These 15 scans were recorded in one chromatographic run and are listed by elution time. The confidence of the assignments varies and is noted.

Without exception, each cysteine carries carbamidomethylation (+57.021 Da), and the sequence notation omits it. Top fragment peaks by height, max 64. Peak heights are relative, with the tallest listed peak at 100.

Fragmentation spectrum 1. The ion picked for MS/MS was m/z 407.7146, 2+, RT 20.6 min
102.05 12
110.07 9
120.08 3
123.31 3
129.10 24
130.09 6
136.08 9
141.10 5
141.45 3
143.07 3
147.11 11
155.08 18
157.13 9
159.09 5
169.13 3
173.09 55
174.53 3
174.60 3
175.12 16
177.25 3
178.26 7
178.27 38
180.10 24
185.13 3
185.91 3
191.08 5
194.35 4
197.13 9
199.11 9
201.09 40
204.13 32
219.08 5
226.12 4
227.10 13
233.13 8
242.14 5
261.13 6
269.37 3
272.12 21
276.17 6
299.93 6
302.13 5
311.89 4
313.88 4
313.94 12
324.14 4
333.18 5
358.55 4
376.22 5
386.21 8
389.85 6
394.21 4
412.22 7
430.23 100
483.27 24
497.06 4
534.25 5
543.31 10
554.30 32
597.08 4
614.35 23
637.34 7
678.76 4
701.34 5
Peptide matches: {"IM(+15.99)APPGGR": "90%"}
Precursor error: -2.5 ppm
Matched intensity: 16%
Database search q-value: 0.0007
Protein: Dihydropyrimidinase-related protein 4 (DPYSL4, A0A096NSV5)
Protein positions: 558-565
Peak labels: [(554.30, "y6"), (483.27, "y5"), (175.12, "y1"), (197.13, "b2-CH4SO"), (386.21, "y4"), (233.13, "a2"), (637.34, "y7-CH4SO"), (261.13, "b2"), (242.14, "y5^2"), (701.34, "y7")]
Likely co-fragmented peptide: AEAIPEGK, 2+, precursor 407.72. Ions: y1 147.11, b2 201.09, y2 204.13, b3 272.12, y3 333.18, y4 430.23, y5 543.31, y6 614.35

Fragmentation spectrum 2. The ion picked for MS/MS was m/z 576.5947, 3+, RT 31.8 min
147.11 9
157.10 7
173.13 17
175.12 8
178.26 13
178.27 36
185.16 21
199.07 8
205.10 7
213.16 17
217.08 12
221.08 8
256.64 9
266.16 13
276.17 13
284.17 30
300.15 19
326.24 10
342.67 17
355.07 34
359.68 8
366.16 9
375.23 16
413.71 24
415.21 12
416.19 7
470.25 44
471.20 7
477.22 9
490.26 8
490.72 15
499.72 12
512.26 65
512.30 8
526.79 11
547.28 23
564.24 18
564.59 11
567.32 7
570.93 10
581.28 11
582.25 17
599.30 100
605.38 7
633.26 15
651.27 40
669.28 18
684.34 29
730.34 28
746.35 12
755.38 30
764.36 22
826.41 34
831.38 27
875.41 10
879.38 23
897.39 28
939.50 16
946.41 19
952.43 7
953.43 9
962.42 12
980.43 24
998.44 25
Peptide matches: {"ESVHESIDTMSPMHK": "99%"}
Precursor error: -1.8 ppm
Matched intensity: 52%
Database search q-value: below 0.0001
Protein: Microtubule-associated protein (MAP2, A0A8I5R684)
Protein positions: 682-696
Peak labels: [(599.30, "y5"), (512.26, "y4"), (651.27, "b6-H2O"), (284.17, "y2"), (897.39, "b8"), (730.34, "y6"), (831.38, "y7"), (998.44, "b9"), (980.43, "b9-H2O"), (879.38, "b8-H2O"), (764.36, "b7-H2O"), (300.15, "y5^2"), (946.41, "y8"), (669.28, "b6"), (564.24, "b5-H2O"), (582.25, "b5"), (490.72, "b9-H2O^2"), (266.16, "y2-H2O"), (415.21, "y3"), (499.72, "b9^2"), (217.08, "b2"), (581.28, "y5-H2O"), (256.64, "y4^2"), (366.16, "int(PMH)"), (147.11, "y1"), (199.07, "b2-H2O"), (416.19, "y7^2")]

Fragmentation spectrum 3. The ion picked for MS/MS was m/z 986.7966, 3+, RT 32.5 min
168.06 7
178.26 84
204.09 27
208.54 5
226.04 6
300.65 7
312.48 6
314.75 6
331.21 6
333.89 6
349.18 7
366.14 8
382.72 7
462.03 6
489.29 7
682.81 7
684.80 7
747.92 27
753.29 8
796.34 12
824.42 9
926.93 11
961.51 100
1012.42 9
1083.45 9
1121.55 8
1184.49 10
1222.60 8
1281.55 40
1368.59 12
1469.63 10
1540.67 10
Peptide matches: {"(-17.03)-QEKPTEKPAETPVATSPTATDSTSGDSSR": "90%"}
Precursor error: -2.0 ppm
Matched intensity: 31%
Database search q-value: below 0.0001
Protein: UV excision repair protein RAD23 (RAD23B, A0A2I3LY76)
Protein positions: 145-173
Peak labels: [(1281.55, "y13"), (1368.59, "y14"), (796.34, "y8"), (1540.67, "y16"), (1469.63, "y15"), (1184.49, "y12"), (824.42, "b7"), (1083.45, "y11"), (1012.42, "y10"), (1222.60, "b11"), (1121.55, "b10"), (349.18, "y3"), (684.80, "y14^2")]

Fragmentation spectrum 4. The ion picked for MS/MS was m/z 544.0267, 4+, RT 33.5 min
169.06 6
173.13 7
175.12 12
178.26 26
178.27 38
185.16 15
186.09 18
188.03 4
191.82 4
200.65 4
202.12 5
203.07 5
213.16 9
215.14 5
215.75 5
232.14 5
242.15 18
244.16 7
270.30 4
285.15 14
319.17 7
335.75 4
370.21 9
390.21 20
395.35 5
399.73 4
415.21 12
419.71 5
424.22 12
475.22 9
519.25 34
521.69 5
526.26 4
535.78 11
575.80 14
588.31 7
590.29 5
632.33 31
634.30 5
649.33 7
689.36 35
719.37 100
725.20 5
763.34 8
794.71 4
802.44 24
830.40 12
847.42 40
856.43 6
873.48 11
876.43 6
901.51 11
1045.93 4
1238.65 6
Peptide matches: {"VTSTGRPGHGSLFIEDTAAEK": "90%"}
Precursor error: -1.6 ppm
Matched intensity: 7%
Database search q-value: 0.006
Protein: Aminoacylase-1 (ACY1, A0A2I3N7F2)
Protein positions: 198-218
Peak labels: [(575.80, "b12^2"), (763.34, "y7"), (649.33, "b13^2"), (173.13, "a2"), (876.43, "y8"), (634.30, "y6")]
Likely co-fragmented peptide: AGLQSLEASGR, 2+, precursor 544.79. Ions: y1 175.12, y2 232.14, b3 242.15, y3 319.17, b4 370.21, y4 390.21, y5 519.25, y6 632.33, y7 719.37, y8 847.42

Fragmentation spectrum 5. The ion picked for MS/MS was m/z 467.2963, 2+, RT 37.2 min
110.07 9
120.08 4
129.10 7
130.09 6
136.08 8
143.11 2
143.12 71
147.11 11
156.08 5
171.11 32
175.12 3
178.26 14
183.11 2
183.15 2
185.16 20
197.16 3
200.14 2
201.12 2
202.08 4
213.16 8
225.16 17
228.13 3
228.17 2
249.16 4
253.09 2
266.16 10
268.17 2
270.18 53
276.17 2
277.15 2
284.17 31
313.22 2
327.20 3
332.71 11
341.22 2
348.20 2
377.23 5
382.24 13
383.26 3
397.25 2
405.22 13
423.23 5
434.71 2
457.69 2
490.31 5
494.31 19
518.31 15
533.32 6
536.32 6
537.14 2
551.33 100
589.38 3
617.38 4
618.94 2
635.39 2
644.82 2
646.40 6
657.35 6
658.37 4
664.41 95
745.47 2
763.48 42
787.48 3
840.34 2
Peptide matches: {"GLVLGPLHK": "99%"}
Precursor error: -2.9 ppm
Matched intensity: 77%
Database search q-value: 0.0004
Protein: Amino acid transporter heavy chain SLC3A2 (SLC3A2, A0A2I3N0V4)
Protein positions: 228-236
Peak labels: [(551.33, "y5"), (664.41, "y6"), (143.12, "a2"), (270.18, "b3"), (763.48, "y7"), (171.11, "b2"), (284.17, "y2"), (185.16, "int(LV-CO)"), (494.31, "y4"), (382.24, "y7^2"), (405.22, "int(GPLH)"), (147.11, "y1"), (332.71, "y6^2"), (266.16, "y2-H2O"), (110.07, "H immonium"), (213.16, "int(LV)"), (129.10, "y1-H2O"), (130.09, "y1-NH3"), (787.48, "b8"), (383.26, "b4"), (268.17, "int(LGP)"), (276.17, "y5^2"), (348.20, "int(PLH)"), (397.25, "y3")]

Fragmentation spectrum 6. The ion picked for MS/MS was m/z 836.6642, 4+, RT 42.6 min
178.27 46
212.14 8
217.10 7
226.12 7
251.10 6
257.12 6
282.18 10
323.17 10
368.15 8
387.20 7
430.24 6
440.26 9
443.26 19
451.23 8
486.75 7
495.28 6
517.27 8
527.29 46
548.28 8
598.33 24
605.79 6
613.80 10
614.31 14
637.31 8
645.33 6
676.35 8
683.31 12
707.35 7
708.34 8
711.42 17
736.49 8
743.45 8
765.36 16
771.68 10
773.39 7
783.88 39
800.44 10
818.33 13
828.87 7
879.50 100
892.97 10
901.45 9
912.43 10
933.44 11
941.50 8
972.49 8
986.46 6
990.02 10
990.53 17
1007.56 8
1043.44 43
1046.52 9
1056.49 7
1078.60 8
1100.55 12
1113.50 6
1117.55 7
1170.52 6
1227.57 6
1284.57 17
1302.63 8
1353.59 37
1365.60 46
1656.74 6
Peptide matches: {"YSEATEHPGAPPQPPPPQQQQAQPALAPPSAR": "90%"}
Precursor error: -3.1 ppm
Matched intensity: 53%
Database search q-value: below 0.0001
Protein: Microtubule associated protein 6 (MAP6, A0A8I5NZJ8)
Protein positions: 33-64
Peak labels: [(879.50, "y9"), (527.29, "y5"), (1365.60, "b13"), (1043.44, "b10"), (598.33, "y6"), (990.53, "y10-NH3"), (711.42, "y7"), (818.33, "b7"), (683.31, "b13^2"), (892.97, "y17^2"), (990.02, "y19^2"), (323.17, "int(PPQ)"), (282.18, "int(PAL)"), (440.26, "y9^2"), (548.28, "int(PPPQQ)"), (1078.60, "y11"), (941.50, "y18^2"), (1007.56, "y10"), (517.27, "int(PPQPP)"), (451.23, "int(PPQQ)"), (368.15, "int(TEH)"), (226.12, "int(PQ)"), (707.35, "int(PPQQQQ)"), (430.24, "y4"), (645.33, "int(PPPPQQ)"), (251.10, "b2"), (257.12, "int(QQ)"), (495.28, "y10-H2O^2")]
Likely co-fragmented peptide: LEQGQAIDDLM(+15.99)PAQK, 2+, precursor 836.91. Ions: y4 443.26, y8 933.44, y9 1046.52, y10 1117.55, y12 1302.63

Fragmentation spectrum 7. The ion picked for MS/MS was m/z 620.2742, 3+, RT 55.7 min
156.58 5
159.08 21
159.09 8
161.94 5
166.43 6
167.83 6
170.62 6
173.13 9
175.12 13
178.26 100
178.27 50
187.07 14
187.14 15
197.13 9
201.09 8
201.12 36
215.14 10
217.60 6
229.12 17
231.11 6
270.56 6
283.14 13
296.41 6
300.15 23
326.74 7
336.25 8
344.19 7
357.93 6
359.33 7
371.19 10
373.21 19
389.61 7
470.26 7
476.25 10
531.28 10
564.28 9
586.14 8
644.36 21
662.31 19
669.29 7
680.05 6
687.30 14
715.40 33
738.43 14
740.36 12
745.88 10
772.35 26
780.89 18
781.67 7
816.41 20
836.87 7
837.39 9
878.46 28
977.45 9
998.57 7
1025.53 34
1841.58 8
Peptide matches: {"DAEGLDEIDHAEM(+15.99)ELR": "90%"}
Precursor error: -2.3 ppm
Matched intensity: 14%
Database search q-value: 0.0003
Protein: Calcium-transporting ATPase (ATP2B4, A0A096MW85)
Protein positions: 1072-1087
Peak labels: [(772.35, "y13^2"), (159.08, "a2"), (687.30, "y11^2"), (187.07, "b2"), (175.12, "y1"), (740.36, "y13-CH4SO^2"), (564.28, "y4"), (836.87, "y14^2")]

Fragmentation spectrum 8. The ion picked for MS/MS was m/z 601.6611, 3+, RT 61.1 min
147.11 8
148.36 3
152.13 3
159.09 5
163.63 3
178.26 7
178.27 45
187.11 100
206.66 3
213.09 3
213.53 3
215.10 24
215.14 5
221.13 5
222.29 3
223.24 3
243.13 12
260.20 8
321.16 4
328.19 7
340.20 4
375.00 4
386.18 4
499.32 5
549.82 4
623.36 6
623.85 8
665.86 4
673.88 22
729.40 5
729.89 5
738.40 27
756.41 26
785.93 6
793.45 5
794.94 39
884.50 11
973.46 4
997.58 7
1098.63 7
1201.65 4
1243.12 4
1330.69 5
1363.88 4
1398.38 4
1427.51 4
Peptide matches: {"DVLETFTIKPCPAAIK": "99%"}
Precursor error: -1.8 ppm
Matched intensity: 72%
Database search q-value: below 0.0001
Protein: Tetraspanin (CD9, A0A2I3N1K6)
Protein positions: 194-209
Peak labels: [(187.11, "a2"), (794.94, "y14^2"), (738.40, "y13^2"), (756.41, "y7"), (215.10, "b2"), (673.88, "y12^2"), (243.13, "int(LE)"), (884.50, "y8"), (147.11, "y1"), (623.85, "y11^2+i"), (260.20, "y2"), (328.19, "b3"), (1098.63, "y10"), (997.58, "y9"), (623.36, "y11^2"), (785.93, "y14-H2O^2"), (729.89, "y13-NH3^2"), (215.14, "int(TI)"), (499.32, "y5"), (729.40, "y13-H2O^2"), (386.18, "int(KPC)"), (549.82, "y10^2")]

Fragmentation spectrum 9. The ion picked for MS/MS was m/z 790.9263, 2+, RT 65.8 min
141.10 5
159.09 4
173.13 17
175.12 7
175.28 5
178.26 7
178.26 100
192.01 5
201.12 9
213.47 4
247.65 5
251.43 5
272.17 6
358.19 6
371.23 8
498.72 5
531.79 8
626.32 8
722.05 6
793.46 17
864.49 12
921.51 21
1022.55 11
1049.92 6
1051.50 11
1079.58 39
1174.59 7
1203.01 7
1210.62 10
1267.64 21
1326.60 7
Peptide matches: {"SIIGMGTGAGAYILTR": "99%"}
Precursor error: -0.7 ppm
Matched intensity: 46%
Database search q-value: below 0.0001
Protein: Protein NDRG2 (NDRG1, A0A2I3LE60)
Protein positions: 133-148
Peak labels: [(1079.58, "y11"), (1267.64, "y13"), (921.51, "y9"), (793.46, "y7"), (173.13, "a2"), (864.49, "y8"), (1022.55, "y10"), (1210.62, "y12"), (201.12, "b2"), (371.23, "b4"), (1174.59, "b13-H2O"), (175.12, "y1")]

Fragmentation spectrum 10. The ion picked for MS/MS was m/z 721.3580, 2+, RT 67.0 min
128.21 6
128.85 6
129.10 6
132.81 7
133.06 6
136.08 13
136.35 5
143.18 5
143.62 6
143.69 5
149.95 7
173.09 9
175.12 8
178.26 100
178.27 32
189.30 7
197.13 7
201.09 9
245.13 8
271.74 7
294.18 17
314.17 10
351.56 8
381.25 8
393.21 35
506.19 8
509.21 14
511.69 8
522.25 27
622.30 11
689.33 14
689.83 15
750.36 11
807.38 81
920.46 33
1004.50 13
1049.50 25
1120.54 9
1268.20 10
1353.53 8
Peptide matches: {"(-17.03)-QPIAEIGQICSSR": "99%"}
Precursor error: -1.2 ppm
Matched intensity: 49%
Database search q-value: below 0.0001
Protein: cysteine desulfurase (NFS1, A0A096NUM1)
Protein positions: 162-174
Peak labels: [(807.38, "y7"), (393.21, "b4"), (920.46, "y8"), (522.25, "b5"), (1049.50, "y9"), (294.18, "a3"), (509.21, "y4"), (622.30, "y5"), (750.36, "y6"), (314.17, "int(IAE)"), (201.09, "int(AE)"), (1120.54, "y10"), (173.09, "int(AE-CO)"), (175.12, "y1"), (245.13, "y2-NH3")]

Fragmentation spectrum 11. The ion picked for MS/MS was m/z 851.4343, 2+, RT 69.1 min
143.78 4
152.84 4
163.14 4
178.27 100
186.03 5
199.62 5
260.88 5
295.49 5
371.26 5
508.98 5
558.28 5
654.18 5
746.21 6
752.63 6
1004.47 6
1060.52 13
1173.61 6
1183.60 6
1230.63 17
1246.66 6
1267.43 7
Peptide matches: {"ESAALGLGSLLEEEGAR": "60%", "other": "40%"}
Peak labels: [(1230.63, "y12"), (1060.52, "y10"), (1173.61, "y11")]

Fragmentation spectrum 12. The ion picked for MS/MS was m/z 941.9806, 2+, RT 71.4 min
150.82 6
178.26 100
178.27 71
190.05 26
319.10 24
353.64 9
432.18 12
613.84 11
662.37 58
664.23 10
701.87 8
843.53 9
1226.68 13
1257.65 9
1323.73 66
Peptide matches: {"(+42.01)-M(+15.99)ELQPPEASTAVVSIPR": "90%"}
Precursor error: -2.1 ppm
Matched intensity: 49%
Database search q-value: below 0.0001
Protein: Amino acid transporter heavy chain SLC3A2 (SLC3A2, A0A2I3N0V4)
Protein positions: 1-17
Peak labels: [(1323.73, "y13"), (662.37, "y13^2"), (190.05, "b1"), (319.10, "b2"), (1226.68, "y12"), (432.18, "b3"), (613.84, "y12^2")]

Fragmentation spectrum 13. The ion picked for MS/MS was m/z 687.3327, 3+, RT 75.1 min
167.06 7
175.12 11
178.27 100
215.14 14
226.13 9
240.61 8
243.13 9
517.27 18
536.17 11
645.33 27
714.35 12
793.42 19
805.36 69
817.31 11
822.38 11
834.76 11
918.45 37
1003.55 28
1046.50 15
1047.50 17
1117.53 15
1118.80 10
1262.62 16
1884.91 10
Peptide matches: {"EIGPNDGFLAQLCQLNDR": "90%"}
Precursor error: -1.5 ppm
Matched intensity: 47%
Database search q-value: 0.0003
Protein: Dual specificity protein phosphatase (DUSP3, A0A096P164)
Protein positions: 159-176
Peak labels: [(805.36, "y6"), (918.45, "y7"), (645.33, "y5"), (517.27, "y4"), (1047.50, "y8+i"), (1046.50, "y8"), (1117.53, "y9"), (215.14, "a2"), (175.12, "y1"), (243.13, "b2")]

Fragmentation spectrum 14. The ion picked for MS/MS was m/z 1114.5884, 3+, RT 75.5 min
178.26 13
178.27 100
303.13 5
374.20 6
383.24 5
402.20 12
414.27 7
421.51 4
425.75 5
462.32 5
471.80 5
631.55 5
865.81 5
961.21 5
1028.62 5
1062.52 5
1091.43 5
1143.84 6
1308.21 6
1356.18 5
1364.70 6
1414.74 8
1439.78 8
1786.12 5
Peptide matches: {"STNVIVDSGGFDELGGLLKPTVASQNQSLPVAK": "60%", "other": "40%"}
Peak labels: [(402.20, "b4"), (1439.78, "y14"), (414.27, "y4"), (1364.70, "b27^2"), (374.20, "a4"), (1356.18, "b27-NH3^2"), (303.13, "b3")]

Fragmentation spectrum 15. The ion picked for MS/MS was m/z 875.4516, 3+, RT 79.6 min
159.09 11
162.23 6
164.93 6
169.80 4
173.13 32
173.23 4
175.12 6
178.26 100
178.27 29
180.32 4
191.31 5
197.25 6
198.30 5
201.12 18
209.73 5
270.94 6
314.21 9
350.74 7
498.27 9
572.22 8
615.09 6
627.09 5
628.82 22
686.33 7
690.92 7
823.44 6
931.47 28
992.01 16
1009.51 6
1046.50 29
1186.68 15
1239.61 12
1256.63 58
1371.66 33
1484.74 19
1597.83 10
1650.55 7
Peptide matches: {"SILTNNPTWIIDPIDGTTNFVHR": "90%"}
Precursor error: -2.5 ppm
Matched intensity: 55%
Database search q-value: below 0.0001
Protein: Inositol-1-monophosphatase (IMPA1, A0A096NDL4)
Protein positions: 79-101
Peak labels: [(1256.63, "y11"), (1371.66, "y12"), (173.13, "a2"), (1046.50, "y9"), (931.47, "y8"), (628.82, "y11^2"), (1484.74, "y13"), (201.12, "b2"), (1239.61, "y11-NH3"), (159.09, "W immonium"), (1597.83, "y14"), (314.21, "b3"), (498.27, "int(PTWI)"), (686.33, "y12^2"), (175.12, "y1"), (1009.51, "b9-H2O")]

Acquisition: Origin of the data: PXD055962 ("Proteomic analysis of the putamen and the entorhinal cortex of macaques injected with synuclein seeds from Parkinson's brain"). Baboons were injected in the striatum with small or large alpha-synuclein proteopathic seeds purified from Parkinson's disease brains to study prion-like spreading in primates. Proteomics of the putamen (local) and entorhinal cortex (distant) was performed to assess temporal and spatial responses to seed injection. Sample details: organism: Papio (baboon). Cleavage enzyme: trypsin. Spectra were recorded on Orbitrap Fusion Lumos using HCD fragmentation.